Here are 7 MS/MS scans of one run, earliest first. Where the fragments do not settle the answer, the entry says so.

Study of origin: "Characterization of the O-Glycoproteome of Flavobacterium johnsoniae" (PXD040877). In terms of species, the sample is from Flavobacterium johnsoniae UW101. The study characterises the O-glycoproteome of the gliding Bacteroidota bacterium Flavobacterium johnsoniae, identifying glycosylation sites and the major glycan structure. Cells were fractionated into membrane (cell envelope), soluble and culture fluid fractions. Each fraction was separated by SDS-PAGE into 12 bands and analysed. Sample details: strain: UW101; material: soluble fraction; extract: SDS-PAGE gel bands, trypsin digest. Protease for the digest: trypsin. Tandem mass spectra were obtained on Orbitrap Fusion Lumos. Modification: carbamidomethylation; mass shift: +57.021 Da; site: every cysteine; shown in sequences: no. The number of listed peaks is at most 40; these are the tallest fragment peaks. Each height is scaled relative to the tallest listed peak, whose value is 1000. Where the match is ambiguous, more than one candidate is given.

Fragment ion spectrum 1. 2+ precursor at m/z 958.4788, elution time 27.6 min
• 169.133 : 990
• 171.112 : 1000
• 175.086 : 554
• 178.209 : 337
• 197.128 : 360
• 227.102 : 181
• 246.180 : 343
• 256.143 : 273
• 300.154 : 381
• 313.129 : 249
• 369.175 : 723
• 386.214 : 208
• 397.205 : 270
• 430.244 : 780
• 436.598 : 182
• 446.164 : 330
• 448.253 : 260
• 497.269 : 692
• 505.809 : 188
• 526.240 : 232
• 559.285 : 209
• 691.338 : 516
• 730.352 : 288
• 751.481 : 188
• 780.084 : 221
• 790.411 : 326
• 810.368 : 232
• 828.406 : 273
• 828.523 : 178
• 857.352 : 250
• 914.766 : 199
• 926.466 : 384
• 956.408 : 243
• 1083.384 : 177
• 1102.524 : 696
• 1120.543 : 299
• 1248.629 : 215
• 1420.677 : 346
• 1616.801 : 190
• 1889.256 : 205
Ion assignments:
- 171.11: b2+
- 246.18: y2+
- 300.15: b3+
- 369.18: internal-PVGD
- 397.21: b4+
- 497.27: internal-PVGDK
- 1102.52: y8-H2O+
- 1120.54: y8+
- 1248.63: y9+
- 1420.68: y11+
- 1616.80: y13+
Candidate: VAEPVGDKW[+31.9898]QVNEWVK
Assignment confidence: 20%
Competing matches: VAEPVGDKWQVNEW[+31.9898]VK (15%); something else (65%)

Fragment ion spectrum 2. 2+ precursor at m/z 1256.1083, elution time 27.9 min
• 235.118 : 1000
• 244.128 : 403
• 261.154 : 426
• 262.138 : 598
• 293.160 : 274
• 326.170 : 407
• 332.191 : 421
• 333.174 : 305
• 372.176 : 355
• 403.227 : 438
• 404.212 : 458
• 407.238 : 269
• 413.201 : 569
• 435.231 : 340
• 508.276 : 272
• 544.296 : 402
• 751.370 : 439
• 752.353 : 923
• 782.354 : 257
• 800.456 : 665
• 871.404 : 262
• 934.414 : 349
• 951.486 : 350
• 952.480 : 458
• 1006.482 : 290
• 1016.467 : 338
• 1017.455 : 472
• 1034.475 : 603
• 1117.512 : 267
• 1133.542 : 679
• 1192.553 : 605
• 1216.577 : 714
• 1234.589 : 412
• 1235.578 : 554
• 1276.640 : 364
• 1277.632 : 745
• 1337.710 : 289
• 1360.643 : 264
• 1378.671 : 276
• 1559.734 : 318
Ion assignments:
- 235.12: internal-PH
- 244.13: y2-H2O+
- 262.14: y2+
- 326.17: internal-PID
- 333.17: y3+
- 372.18: internal-PHH
- 404.21: y4+
- 407.24: a4+
- 413.20: internal-PIDS
- 435.23: b4+
- 752.35: y7+
- 871.40: b9+
- 1006.48: a10+
- 1016.47: b10-H2O+
- 1017.46: b10-NH3+
- 1034.48: b10+
- 1133.54: b11+
- 1216.58: b12-H2O+
- 1234.59: b12+
- 1277.63: y12+
- 1378.67: y13+
Candidate: VTPHHGGQGYVTPIDSIGYQAAN[+0.9840]K
Assignment confidence: 55%
Competing matches: VTPHHGGQGYVTPIDSIGYQ[+0.9840]AANK (15%); something else (30%)

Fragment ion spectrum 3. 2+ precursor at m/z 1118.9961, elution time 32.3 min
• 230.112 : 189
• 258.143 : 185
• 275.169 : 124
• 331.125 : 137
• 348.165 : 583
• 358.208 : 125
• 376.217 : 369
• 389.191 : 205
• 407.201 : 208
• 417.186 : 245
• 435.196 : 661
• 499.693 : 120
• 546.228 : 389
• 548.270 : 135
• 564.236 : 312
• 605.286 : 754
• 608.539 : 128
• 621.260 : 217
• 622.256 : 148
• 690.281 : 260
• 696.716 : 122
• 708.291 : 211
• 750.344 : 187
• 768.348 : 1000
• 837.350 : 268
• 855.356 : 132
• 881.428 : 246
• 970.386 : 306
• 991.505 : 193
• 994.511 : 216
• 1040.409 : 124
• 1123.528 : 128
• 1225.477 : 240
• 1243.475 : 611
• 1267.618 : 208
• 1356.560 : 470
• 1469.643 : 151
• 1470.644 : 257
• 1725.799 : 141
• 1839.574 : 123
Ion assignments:
- 230.11: internal-TQ
- 258.14: y2-NH3+
- 275.17: y2+
- 331.13: internal-GGDT
- 348.17: b3+
- 358.21: y3-H2O+
- 376.22: y3+
- 407.20: a4+
- 417.19: b4-H2O+
- 435.20: b4+
- 546.23: b5-H2O+
- 548.27: y5+
- 564.24: b5+
- 605.29: y6+
- 621.26: b6+
- 690.28: b7-H2O+
- 708.29: b7+
- 750.34: y7-H2O+
- 768.35: y7+
- 837.35: b8-H2O+
- 855.36: b8+
- 881.43: y8+
- 970.39: b9+
- 994.51: y9+
- 1225.48: b12-H2O+
- 1243.48: b12+
- 1267.62: y12+
- 1356.56: b13+
- 1469.64: b14+
- 1470.64: b14+ M+1
Candidate: LD[-18.0106]HSEGSFDSADLIYGGDTQK
Assignment confidence: 85%
Competing matches: something else (15%)
Mods: dehydration on D2 | Elemental formula: C96H141N25O37

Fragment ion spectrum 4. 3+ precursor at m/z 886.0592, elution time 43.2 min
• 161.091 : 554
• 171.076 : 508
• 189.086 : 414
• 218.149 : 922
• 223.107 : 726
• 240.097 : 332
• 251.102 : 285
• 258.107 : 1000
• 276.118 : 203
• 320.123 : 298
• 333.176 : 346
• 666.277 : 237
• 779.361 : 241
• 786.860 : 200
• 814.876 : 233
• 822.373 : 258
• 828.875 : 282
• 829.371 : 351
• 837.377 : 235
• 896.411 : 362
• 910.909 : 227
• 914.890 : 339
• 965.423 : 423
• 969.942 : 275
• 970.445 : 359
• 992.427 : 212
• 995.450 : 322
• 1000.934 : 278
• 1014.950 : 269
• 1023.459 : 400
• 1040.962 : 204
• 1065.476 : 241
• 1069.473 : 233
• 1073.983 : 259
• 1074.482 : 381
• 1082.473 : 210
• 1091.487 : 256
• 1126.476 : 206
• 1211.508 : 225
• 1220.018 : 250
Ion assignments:
- 161.09: a2+
- 171.08: b2-H2O+
- 189.09: b2+
- 218.15: y2+
- 258.11: b3-H2O+
- 276.12: b3+
- 333.18: y3+
- 910.91: y16++
- 1014.95: y19-NH3++
- 1023.46: y19++
- 1065.48: y20-NH3++
- 1073.98: y20++
- 1074.48: y20++ M+1
Candidate: TSSYATGPANLGNSLIAYFNENDAK with a calcium ion in place of two protons (+37.947 Da); the site is not settled
Assignment confidence: 40%
Competing matches: something else (60%)

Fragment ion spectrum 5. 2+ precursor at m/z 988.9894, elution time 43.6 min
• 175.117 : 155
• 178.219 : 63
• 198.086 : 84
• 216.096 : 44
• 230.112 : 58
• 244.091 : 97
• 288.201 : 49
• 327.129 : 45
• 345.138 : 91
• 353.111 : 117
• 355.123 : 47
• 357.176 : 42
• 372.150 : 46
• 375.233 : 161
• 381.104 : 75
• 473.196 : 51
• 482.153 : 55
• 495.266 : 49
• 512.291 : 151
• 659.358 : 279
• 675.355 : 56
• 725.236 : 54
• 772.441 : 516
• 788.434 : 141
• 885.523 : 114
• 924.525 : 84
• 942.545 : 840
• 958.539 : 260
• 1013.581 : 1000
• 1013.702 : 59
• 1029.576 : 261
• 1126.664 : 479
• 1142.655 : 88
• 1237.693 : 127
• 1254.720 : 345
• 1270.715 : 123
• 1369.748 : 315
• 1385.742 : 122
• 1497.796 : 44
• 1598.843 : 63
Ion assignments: nothing assigned
Candidate: none found

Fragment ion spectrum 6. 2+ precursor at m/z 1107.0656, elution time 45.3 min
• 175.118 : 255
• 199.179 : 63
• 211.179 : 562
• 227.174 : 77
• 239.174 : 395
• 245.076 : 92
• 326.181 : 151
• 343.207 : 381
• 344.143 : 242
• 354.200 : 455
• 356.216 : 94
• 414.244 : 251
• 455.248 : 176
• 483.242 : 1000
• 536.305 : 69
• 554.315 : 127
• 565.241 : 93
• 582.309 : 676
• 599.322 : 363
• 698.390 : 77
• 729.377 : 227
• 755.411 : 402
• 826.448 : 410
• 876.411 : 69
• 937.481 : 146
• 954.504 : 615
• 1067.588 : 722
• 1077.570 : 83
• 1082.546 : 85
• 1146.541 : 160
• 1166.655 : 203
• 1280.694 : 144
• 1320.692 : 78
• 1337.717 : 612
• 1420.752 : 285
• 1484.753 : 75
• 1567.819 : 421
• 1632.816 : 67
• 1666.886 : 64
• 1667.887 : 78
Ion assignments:
- 175.12: y1+
- 211.18: a2+
- 239.17: b2+
- 245.08: internal-DE
- 326.18: y3-NH3+
- 343.21: y3+
- 344.14: internal-VDE
- 354.20: b3+
- 414.24: y4+
- 455.25: a4+
- 483.24: b4+
- 554.32: a5+
- 582.31: b5+
- 599.32: y6+
- 698.39: y7+
- 729.38: b6+
- 755.41: y8+
- 826.45: y9+
- 876.41: b7+
- 937.48: y10-NH3+
- 954.50: y10+
- 1067.59: y11+
- 1082.55: b10-CH4SO+
- 1146.54: b10+
- 1166.66: y12+
- 1280.69: y13+
- 1320.69: y14-NH3+
- 1337.72: y14+
- 1420.75: y15-CH4SO+
- 1484.75: y15+
- 1567.82: y16-CH4SO+
- 1666.89: y17-CH4SO+
- 1667.89: y17-CH4SO+ M+1
Candidate: [+26.0157]-LVDEVFM[+15.9949]GNVIQAGVGQAPAR
Assignment confidence: 90%
Mods: an acetaldehyde adduct on the N-terminus and oxidation on M7

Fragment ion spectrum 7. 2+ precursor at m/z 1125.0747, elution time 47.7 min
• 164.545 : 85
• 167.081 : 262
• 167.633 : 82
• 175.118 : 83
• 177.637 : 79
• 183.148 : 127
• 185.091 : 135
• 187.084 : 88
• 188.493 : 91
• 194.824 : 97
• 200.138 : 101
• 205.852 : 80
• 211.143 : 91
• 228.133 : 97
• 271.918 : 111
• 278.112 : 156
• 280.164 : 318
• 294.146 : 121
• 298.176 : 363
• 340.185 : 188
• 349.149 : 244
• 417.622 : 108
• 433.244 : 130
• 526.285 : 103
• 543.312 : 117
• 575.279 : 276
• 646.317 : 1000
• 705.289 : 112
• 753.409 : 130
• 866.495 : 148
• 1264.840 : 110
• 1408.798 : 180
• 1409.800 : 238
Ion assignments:
- 167.08: b2-H2O+
- 183.15: internal-PI-CO
- 185.09: b2+
- 200.14: internal-VQ-CO
- 211.14: internal-PI
- 228.13: internal-VQ
- 278.11: internal-YN
- 280.16: b3-H2O+
- 294.15: y2+
- 298.18: b3+
- 340.19: internal-PIE
- 349.15: internal-YNA
- 526.29: internal-PIESV
- 543.31: y5-CH4SO+
- 575.28: b5+
- 646.32: b6+
- 1408.80: y13-CH4SO+
- 1409.80: y13-CH4SO+ M+1
Candidate: [+26.0157]-ASIYNAMPIESVQVLVDVM[+15.9949]K
Assignment confidence: 35%
Competing matches: something else (65%)